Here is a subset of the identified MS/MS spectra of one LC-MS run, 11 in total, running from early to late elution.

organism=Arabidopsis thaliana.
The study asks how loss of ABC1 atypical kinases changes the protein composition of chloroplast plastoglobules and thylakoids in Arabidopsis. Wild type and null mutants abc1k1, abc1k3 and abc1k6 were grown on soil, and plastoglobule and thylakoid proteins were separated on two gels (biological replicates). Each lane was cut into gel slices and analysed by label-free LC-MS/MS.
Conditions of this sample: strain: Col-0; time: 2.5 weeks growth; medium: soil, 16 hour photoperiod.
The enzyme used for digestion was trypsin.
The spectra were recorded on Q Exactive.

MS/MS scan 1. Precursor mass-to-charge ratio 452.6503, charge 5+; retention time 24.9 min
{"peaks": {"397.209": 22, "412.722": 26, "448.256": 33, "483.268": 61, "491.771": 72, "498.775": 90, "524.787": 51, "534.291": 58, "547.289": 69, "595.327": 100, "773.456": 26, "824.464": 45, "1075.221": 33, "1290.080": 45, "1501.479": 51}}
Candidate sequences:
- KFSKPYVDQVATATKPHVDK (0.90)
Mass error: +4.1 ppm
Explained intensity: 58%
Residues whose order the peaks leave open: K1-D8, T14-K15, P16-K20
Identified fragments:
| m/z | ion |
|---|---|
| 595.327 | y5 |
| 498.775 | y9²⁺ |
| 547.289 | b9²⁺ |
| 483.268 | b8²⁺ |
| 534.291 | y10²⁺ |
| 824.464 | y7 |
| 448.256 | y8²⁺ |

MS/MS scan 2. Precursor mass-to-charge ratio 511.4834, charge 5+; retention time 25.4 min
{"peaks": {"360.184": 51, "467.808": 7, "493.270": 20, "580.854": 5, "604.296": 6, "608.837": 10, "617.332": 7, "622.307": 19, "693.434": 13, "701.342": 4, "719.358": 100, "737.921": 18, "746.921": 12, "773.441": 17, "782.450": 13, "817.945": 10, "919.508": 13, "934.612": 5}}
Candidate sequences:
- LKPVGTKPIPETSGSAATVPESSTAK (0.90)
Mass error: +4.3 ppm
Explained intensity: 87%
Residues whose order the peaks leave open: L1-I9, P10-E11, T12-S15, T18-V19, S22-K26
Identified fragments:
| m/z | ion |
|---|---|
| 719.358 | y7 |
| 360.184 | y7²⁺ |
| 493.270 | y5 |
| 622.307 | y6 |
| 737.921 | b15-H2O²⁺ |
| 773.441 | b16-H2O²⁺ |
| 782.450 | b16²⁺ |
| 746.921 | b15²⁺ |
| 817.945 | b17²⁺ |
| 467.808 | b9²⁺ |
| 604.296 | y6-H2O |
| 934.612 | b9 |
| 580.854 | b11²⁺ |
| 701.342 | y7-H2O |

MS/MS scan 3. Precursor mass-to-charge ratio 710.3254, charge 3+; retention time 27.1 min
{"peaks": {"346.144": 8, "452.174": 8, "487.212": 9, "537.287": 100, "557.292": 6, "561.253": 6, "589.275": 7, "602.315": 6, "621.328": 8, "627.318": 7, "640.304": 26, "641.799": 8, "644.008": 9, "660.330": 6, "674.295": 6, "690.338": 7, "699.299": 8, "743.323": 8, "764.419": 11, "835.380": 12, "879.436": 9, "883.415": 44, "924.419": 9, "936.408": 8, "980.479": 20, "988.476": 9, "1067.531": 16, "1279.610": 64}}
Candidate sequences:
- ESFPTSSNPDSTDNIPHQR (0.90)
Mass error: +4.1 ppm
Explained intensity: 71%
Residues whose order the peaks leave open: E1-F3, P4-N8, P9-D10, N14-I15, P16-R19
Identified fragments:
| m/z | ion |
|---|---|
| 537.287 | y4 |
| 1279.610 | y11 |
| 883.415 | y16²⁺ |
| 640.304 | y11²⁺ |
| 980.479 | y8 |
| 1067.531 | y9 |
| 764.419 | y6 |
| 879.436 | y7 |
| 487.212 | int. PTSSN |
| 346.144 | b3-H2O |
| 589.275 | y16³⁺ |

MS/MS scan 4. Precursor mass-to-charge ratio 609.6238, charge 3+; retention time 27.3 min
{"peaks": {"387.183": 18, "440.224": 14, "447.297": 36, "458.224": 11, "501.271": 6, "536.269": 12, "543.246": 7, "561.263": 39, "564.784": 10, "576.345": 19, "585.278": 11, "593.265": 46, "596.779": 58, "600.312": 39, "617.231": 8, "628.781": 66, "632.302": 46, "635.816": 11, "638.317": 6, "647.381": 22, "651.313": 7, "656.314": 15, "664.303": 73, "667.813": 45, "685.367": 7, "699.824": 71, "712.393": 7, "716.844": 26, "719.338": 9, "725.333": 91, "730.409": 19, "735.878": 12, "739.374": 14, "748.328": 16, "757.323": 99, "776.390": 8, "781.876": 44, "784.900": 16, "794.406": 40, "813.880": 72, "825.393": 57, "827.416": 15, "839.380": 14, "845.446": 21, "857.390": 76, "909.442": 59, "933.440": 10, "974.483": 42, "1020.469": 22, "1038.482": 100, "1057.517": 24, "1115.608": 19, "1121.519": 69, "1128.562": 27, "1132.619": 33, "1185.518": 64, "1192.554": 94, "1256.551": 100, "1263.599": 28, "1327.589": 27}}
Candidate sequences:
- LSLDAAAM(+15.99)EDM(+15.99)AETAKK (0.99)
Mass error: +3.2 ppm
Explained intensity: 78%
Residues whose order the peaks leave open: T14-K17
Identified fragments:
| m/z | ion |
|---|---|
| 1038.482 | y9 |
| 1256.551 | y11 |
| 757.323 | y14²⁺ |
| 1192.554 | y11-CH4SO |
| 725.333 | y14-CH4SO²⁺ |
| 857.390 | y16²⁺ |
| 664.303 | y12²⁺ |
| 813.880 | y15²⁺ |
| 699.824 | y13²⁺ |
| 1121.519 | y10-CH4SO |
| 628.781 | y11²⁺ |
| 1185.518 | y10 |
| 909.442 | y8 |
| 596.779 | y11-CH4SO²⁺ |
| 825.393 | y16-CH4SO²⁺ |
| 632.302 | y12-CH4SO²⁺ |
| 593.265 | y10²⁺ |
| 781.876 | y15-CH4SO²⁺ |
| 974.483 | y9-CH4SO |
| 794.406 | y7 |
| 561.263 | y10-CH4SO²⁺ |
| 447.297 | y4 |
| 1263.599 | y12-CH4SO |
| 1327.589 | y12 |
| 647.381 | y6 |
| 1020.469 | y9-H2O |
| 845.446 | y8-CH4SO |
| 576.345 | y5 |
| 730.409 | y7-CH4SO |
| 748.328 | y14-H2O²⁺ |
| 776.390 | y7-H2O |

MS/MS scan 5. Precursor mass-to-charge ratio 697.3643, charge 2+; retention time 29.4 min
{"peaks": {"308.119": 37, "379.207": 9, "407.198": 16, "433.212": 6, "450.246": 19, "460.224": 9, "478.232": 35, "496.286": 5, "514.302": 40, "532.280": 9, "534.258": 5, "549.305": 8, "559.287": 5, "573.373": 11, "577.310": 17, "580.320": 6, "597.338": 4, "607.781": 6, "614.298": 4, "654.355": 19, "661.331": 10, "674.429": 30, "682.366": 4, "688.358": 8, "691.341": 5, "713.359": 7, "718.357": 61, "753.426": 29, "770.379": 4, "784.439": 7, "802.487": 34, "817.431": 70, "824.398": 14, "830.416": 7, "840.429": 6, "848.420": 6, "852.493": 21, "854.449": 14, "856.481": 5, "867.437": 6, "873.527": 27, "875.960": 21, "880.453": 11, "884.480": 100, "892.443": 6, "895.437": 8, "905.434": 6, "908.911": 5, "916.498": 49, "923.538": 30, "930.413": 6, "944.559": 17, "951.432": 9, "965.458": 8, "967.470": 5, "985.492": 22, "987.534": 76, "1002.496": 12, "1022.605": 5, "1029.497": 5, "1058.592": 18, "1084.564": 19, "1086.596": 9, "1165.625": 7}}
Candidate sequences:
- SGYVAVVGM(+15.99)PNVGK (0.99)
Mass error: +5.0 ppm
Explained intensity: 51%
Residues whose order the peaks leave open: S1-Y3, P10-K14
Identified fragments:
| m/z | ion |
|---|---|
| 987.534 | y10 |
| 817.431 | y8 |
| 718.357 | y7 |
| 916.498 | y9 |
| 514.302 | y5 |
| 308.119 | b3 |
| 478.232 | b5 |
| 923.538 | y10-CH4SO |
| 753.426 | y8-CH4SO |
| 852.493 | y9-CH4SO |
| 450.246 | y9-NH3²⁺ |
| 577.310 | b6 |
| 407.198 | b4 |
| 661.331 | y6 |
| 1086.596 | y11 |
| 460.224 | b5-H2O |
| 549.305 | a6 |
| 688.358 | prec-H2O²⁺ |
| 559.287 | b6-H2O |
| 1022.605 | y11-CH4SO |
| 597.338 | y6-CH4SO |

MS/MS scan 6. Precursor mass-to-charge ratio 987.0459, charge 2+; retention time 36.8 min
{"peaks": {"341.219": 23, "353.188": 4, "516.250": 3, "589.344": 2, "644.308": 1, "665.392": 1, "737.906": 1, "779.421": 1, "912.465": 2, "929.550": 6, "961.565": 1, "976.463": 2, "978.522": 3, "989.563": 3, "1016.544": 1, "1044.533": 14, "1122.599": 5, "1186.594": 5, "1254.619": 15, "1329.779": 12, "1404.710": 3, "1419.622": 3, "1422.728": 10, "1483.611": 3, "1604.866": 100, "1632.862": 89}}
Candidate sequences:
- (-17.03)-QQLYQPFRPPPSPIPPK (0.90)
Mass error: +10.2 ppm
Explained intensity: 87%
Residues whose order the peaks leave open: Q1-L3, P6-R8, P9-S12, P13-I14, P15-K17
Identified fragments:
| m/z | ion |
|---|---|
| 1604.866 | a14 |
| 1632.862 | b14 |
| 341.219 | y3 |
| 1044.533 | b8 |
| 1329.779 | y12 |
| 1422.728 | b12 |
| 929.550 | y9 |
| 353.188 | b3 |
| 1404.710 | b12-H2O |
| 978.522 | prec-NH3²⁺ |
| 516.250 | b4 |
| 665.392 | y12²⁺ |
| 644.308 | b5 |
| 1016.544 | a8 |

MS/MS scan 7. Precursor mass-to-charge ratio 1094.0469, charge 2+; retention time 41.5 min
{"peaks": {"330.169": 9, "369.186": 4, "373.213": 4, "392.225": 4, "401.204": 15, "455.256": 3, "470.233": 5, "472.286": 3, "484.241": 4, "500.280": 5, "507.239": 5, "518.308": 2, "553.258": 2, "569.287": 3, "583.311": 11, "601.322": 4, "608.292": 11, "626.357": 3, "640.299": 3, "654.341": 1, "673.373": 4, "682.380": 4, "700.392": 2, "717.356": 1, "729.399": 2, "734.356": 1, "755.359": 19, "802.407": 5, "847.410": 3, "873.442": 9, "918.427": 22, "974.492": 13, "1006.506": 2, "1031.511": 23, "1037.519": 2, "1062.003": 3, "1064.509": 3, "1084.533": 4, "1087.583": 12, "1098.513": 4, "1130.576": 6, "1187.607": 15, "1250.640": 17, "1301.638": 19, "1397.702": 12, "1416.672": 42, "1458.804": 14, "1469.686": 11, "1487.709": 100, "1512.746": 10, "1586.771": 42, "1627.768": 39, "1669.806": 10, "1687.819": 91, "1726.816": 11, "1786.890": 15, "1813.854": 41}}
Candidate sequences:
- LTDAVTVADNGVLYFTDASSK (0.99)
Mass error: +2.3 ppm
Explained intensity: 66%
Residues whose order the peaks leave open: T2-D3, D17-K21
Identified fragments:
| m/z | ion |
|---|---|
| 1487.709 | y14 |
| 1687.819 | y16 |
| 1416.672 | y13 |
| 1586.771 | y15 |
| 1031.511 | y9 |
| 918.427 | y8 |
| 755.359 | y7 |
| 1301.638 | y12 |
| 401.204 | b4 |
| 1187.607 | y11 |
| 1786.890 | y17 |
| 608.292 | y6 |
| 1469.686 | y14-H2O |
| 583.311 | b6-H2O |
| 1669.806 | y16-H2O |
| 330.169 | b3 |
| 1130.576 | y10 |
| 500.280 | b5 |
| 507.239 | y5 |
| 601.322 | b6 |
| 373.213 | a4 |
| 682.380 | b7-H2O |
| 1037.519 | y20²⁺ |
| 700.392 | b7 |

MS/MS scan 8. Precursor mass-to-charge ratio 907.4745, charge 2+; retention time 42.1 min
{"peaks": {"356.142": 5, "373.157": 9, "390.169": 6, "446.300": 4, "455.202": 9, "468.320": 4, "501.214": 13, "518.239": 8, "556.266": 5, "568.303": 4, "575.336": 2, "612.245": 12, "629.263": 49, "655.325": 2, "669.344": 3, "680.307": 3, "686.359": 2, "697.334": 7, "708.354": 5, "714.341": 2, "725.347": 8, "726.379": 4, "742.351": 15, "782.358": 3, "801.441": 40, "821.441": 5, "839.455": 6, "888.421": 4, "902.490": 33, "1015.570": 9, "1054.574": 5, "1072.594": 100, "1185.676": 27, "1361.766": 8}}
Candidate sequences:
- (-17.03)-QQFNQIGLTPEEVISK (0.99)
Mass error: +4.8 ppm
Explained intensity: 77%
Residues whose order the peaks leave open: Q1-N4, P10-E11, V13-K16
Identified fragments:
| m/z | ion |
|---|---|
| 1072.594 | y10 |
| 629.263 | b5 |
| 801.441 | y7 |
| 902.490 | y8 |
| 1185.676 | y11 |
| 742.351 | b6 |
| 501.214 | b4 |
| 612.245 | b5-NH3 |
| 1015.570 | y9 |
| 518.239 | int. QFNQ |
| 1054.574 | y10-H2O |
| 446.300 | y4 |
| 568.303 | int. PEEVI |
| 782.358 | b7-NH3 |
| 575.336 | y5 |

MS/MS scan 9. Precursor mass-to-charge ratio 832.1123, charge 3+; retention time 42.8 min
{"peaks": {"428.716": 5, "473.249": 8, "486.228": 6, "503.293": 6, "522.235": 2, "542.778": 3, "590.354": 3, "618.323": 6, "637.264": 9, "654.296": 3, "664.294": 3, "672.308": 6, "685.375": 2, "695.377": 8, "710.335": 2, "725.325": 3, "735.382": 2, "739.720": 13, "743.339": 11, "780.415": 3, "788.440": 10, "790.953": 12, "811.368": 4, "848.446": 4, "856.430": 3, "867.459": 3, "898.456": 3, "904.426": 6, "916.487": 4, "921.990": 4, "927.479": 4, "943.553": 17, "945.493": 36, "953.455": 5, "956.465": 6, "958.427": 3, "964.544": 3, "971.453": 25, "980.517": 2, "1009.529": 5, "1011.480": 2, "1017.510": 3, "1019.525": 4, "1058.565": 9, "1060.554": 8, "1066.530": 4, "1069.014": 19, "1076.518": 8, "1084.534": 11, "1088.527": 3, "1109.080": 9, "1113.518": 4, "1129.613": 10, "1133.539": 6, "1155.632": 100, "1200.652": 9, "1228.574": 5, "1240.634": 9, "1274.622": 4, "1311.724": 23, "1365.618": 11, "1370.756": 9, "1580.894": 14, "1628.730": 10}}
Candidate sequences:
- EM(+15.99)PIGGAALDLVGVPLPEETISAAK (0.99)
Mass error: +4.6 ppm
Explained intensity: 48%
Residues whose order the peaks leave open: E1-A7, T20-K25
Identified fragments:
| m/z | ion |
|---|---|
| 1155.632 | y11 |
| 945.493 | y9 |
| 971.453 | b10 |
| 1311.724 | y13 |
| 1084.534 | b11 |
| 743.339 | b8 |
| 1058.565 | y10 |
| 1240.634 | b13 |
| 473.249 | y9²⁺ |
| 672.308 | b7 |
| 953.455 | b10-H2O |
| 848.446 | y8 |
| 1066.530 | b11-H2O |
| 927.479 | y9-H2O |
| 590.354 | y6 |
| 856.430 | b9 |
| 725.325 | b8-H2O |
| 654.296 | b7-H2O |

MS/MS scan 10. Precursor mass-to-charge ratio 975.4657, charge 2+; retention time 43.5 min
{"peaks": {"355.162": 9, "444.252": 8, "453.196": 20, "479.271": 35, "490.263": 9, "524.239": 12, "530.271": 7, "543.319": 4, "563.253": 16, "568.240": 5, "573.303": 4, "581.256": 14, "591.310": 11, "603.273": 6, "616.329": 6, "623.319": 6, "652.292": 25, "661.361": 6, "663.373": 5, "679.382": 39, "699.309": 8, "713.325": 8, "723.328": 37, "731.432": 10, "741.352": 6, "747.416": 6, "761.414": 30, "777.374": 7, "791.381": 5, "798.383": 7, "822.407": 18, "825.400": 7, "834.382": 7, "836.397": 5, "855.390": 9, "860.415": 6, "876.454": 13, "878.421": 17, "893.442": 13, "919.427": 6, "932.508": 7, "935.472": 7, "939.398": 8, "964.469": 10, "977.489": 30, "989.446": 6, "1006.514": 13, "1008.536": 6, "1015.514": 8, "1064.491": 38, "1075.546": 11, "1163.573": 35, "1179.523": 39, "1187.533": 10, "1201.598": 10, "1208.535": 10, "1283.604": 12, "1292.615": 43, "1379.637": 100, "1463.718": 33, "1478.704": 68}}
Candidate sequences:
- TGVDVVSLDWTVDMAEGR (0.90)
Mass error: -1.6 ppm
Explained intensity: 36%
Residues whose order the peaks leave open: T1-V5, V12-R18
Identified fragments:
| m/z | ion |
|---|---|
| 1379.637 | y12 |
| 1478.704 | y13 |
| 1292.615 | y11 |
| 1179.523 | y10 |
| 1064.491 | y9 |
| 878.421 | y8 |
| 581.256 | y10-H2O²⁺ |
| 524.239 | y9-NH3²⁺ |
| 355.162 | b4-H2O |
| 777.374 | y7 |
| 860.415 | y8-H2O |

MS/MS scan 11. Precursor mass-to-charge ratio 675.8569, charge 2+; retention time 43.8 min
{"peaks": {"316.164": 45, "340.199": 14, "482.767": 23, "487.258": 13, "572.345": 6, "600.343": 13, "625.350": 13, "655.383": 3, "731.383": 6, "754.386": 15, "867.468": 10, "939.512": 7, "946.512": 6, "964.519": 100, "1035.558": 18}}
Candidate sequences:
- SDLAPLEFLMSK (0.90)
Mass error: +6.8 ppm
Explained intensity: 74%
Residues whose order the peaks leave open: S1-L3, F8-K12
Identified fragments:
| m/z | ion |
|---|---|
| 964.519 | y8 |
| 482.767 | y8²⁺ |
| 1035.558 | y9 |
| 754.386 | y6 |
| 487.258 | int. PLEF |
| 600.343 | int. PLEFL |
| 625.350 | y5 |
| 867.468 | y7 |
| 946.512 | y8-H2O |
| 731.383 | int. PLEFLM |